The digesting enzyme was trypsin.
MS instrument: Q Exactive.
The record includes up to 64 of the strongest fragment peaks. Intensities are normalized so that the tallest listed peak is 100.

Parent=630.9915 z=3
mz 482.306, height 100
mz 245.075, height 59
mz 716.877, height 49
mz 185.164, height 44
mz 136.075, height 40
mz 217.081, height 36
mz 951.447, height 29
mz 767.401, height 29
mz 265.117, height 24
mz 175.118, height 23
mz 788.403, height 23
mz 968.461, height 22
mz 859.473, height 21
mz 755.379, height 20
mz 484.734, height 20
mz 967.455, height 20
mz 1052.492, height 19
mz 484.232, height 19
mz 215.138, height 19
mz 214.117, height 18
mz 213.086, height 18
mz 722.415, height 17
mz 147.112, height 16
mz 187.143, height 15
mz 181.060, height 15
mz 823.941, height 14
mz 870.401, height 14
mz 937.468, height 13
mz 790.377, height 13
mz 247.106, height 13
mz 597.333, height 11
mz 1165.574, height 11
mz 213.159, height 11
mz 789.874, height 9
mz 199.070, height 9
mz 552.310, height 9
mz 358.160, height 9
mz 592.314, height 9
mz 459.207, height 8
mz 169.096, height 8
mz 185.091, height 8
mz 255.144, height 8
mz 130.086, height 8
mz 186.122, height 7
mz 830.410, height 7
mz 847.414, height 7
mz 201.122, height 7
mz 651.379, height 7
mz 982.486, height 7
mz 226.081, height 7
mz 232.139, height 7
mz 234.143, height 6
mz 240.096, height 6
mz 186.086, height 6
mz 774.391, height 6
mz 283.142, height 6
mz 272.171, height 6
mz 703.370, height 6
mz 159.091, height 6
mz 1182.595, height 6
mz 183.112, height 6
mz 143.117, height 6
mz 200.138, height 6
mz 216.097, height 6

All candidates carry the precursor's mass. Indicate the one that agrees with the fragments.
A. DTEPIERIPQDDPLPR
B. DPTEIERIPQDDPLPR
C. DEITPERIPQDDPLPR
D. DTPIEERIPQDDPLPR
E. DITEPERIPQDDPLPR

Candidate C.

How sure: very high
Assigned peaks: 175.118 y1 | 217.081 a2 | 245.075 b2 | 255.144 y2-NH3 | 272.171 y2 | 358.160 b3 | 459.207 b4 | 482.306 y4 | 597.333 y5 | 716.877 y12 2+ | 767.401 y13 2+ | 823.941 y14 2+ | 937.468 y8
Probably co-isolated: EYPDYNFVGR [z=2] - 232.139 y2 | 592.314 y5 | 755.379 y6 | 870.401 y7 | 967.455 y8